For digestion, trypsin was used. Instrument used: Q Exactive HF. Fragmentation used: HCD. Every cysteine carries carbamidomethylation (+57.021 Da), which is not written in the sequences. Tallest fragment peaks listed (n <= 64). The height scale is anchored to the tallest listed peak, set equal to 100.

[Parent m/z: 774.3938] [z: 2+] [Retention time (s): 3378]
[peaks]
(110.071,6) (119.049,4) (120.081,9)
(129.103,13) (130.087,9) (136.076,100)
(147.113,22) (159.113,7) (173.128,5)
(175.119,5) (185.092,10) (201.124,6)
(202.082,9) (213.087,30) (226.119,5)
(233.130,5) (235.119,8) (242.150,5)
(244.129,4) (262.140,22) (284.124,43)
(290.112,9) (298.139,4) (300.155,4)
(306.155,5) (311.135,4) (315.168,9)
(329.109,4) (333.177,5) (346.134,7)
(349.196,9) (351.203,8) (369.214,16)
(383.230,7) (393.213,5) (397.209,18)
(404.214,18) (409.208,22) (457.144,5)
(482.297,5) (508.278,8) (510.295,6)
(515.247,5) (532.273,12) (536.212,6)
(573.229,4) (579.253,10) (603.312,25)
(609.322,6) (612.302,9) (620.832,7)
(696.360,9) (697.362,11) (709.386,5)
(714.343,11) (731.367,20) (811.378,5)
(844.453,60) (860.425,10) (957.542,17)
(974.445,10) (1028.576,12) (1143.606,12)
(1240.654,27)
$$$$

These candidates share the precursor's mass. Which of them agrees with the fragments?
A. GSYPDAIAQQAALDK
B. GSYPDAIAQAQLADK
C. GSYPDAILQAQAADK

(C)

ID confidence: probable
Interpreted peaks:
Imm-Y	136.08
y8	844.45
int PDA	284.12
int PD	213.09
y12	1240.65
y6	603.31
y1	147.11
y2	262.14
y7	731.37
y4	404.21
int PDAI	397.21
y9	957.54
y1-H2O	129.10
y11	1143.61
y10	1028.58
y5	532.27
y7-NH3	714.34
int PD-CO	185.09
y1-NH3	130.09
b3-H2O	290.11
y3-H2O	315.17
y12^2	620.83
int PDAIL	510.30
y5-NH3	515.25
int LQ	242.15
y3	333.18
b6-H2O	573.23
y2-H2O	244.13
int DAI	300.16